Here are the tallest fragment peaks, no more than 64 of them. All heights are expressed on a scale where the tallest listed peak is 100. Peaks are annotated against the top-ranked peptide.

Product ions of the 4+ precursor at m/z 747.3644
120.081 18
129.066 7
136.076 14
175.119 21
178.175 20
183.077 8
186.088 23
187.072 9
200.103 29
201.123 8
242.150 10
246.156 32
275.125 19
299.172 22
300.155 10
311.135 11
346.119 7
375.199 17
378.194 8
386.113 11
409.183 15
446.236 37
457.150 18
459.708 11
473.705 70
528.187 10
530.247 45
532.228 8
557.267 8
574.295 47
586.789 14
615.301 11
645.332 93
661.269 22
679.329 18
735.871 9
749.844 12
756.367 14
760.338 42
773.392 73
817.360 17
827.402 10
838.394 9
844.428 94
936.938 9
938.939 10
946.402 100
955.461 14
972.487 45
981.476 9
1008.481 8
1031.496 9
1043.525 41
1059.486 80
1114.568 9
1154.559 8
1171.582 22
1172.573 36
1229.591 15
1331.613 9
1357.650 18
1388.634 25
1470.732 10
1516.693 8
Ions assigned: 175.119 y1 +R, 246.156 y2 +A, 375.199 y3 +E, 446.236 y4 +A, 574.295 y5 +Q, 645.332 y6 +A, 773.392 y7 +Q, 844.428 y8 +A, 972.487 y9 +Q, 1043.525 y10 +A, 1114.568 y11 +A, 1171.582 y12 +G, 1331.613 y13 +C[+57.0215], 1388.634 y14 +G, 1516.693 y15 +Q, 275.125 b2 +HH, 532.228 b4 +QE, 661.269 b5 +E, 760.338 b6 +V, 817.360 b7 +G, 409.183 b7²⁺, 946.402 b8 +E, 473.705 b8²⁺, 1059.486 b9 +L, 530.247 b9²⁺, 1172.573 b10 +L, 586.789 b10²⁺, 1229.591 b11 +G, 615.301 b11²⁺, 1357.650 b12 +Q, 679.329 b12²⁺, 1470.732 b13 +I, 735.871 b13²⁺, 936.938 b17²⁺, 557.267 y5-NH3, 756.367 y7-NH3, 378.194 y7-H2O²⁺, 827.402 y8-NH3, 955.461 y9-NH3, 749.844 y15-H2O²⁺, 1154.559 b10-H2O, 1031.496 a9, 129.066 internal GA, 186.088 internal GQ, 187.072 internal GE, 200.103 internal AQ, 242.150 internal QI, 299.172 internal LGQ, 300.155 internal GEL, 346.119 internal QGC[+57.0215]
Possible sequences: {"HHQEEVGELLGQIQGC[+57.0215]GAAQAQAQAEAR": "99%"}
Modified residues: carbamidomethylation on C16
Explained intensity: 89%
Bonds covered: 25 of 27

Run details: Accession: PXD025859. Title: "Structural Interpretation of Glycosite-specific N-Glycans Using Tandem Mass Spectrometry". The sample: organism: Mus musculus; material: brain; treatment: untreated; extract: MAX glycopeptide enrichment. Digestion of the proteins employed trypsin. Instrument = Orbitrap Fusion Lumos; fragmentation = HCD.